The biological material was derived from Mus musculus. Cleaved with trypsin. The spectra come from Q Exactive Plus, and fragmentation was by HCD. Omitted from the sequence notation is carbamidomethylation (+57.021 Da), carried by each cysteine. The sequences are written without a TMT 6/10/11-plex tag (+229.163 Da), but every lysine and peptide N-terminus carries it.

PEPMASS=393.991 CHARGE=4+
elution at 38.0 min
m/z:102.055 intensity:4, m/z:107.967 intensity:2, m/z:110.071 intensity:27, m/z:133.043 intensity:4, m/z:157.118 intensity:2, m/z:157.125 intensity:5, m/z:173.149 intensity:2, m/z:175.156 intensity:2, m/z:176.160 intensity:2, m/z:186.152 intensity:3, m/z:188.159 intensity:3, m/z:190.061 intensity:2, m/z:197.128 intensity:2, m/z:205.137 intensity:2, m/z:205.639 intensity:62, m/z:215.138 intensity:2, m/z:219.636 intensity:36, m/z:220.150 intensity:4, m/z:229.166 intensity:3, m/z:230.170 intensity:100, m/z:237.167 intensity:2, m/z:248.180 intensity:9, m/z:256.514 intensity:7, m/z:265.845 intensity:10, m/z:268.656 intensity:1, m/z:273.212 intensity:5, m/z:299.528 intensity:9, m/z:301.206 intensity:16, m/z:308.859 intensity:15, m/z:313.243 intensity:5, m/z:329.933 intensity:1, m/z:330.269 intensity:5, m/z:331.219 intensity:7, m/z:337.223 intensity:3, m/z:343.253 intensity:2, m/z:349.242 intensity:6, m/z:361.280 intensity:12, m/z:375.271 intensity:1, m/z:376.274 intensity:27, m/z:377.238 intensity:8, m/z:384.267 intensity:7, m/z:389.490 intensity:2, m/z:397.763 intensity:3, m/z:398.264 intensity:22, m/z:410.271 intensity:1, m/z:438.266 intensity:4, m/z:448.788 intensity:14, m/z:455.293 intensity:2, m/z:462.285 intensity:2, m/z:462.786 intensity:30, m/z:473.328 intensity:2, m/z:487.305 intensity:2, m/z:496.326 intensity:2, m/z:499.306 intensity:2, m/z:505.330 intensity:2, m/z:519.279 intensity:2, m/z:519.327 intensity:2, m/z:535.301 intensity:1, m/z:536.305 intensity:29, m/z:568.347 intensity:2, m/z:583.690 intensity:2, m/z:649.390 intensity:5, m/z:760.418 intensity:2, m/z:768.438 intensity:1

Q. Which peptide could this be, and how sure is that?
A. AHKEICK, 99%

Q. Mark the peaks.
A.
- 230.170: tag ion
- 219.636: b2(2+)
- 462.786: b4(2+)
- 536.305: y2
- 110.071: Imm-H
- 376.274: y1
- 398.264: b3(2+)
- 301.206: b1
- 308.859: b4(3+)
- 265.845: b3(3+)
- 273.212: a1
- 649.390: y3
- 438.266: b2
- 102.055: Imm-E
- 133.043: Imm-C(cam)
- 389.490: p-H2O(4+)
- 519.327: b5(2+)
- 487.305: internal KE
- 568.347: y5(2+)
- 760.418: y4-H2O
- 519.279: y2-NH3
- 268.656: y2(2+)
- 410.271: a2

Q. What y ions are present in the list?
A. y1, y2, y3 and y5.

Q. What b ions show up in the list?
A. b1, b2, b3, b4 and b5.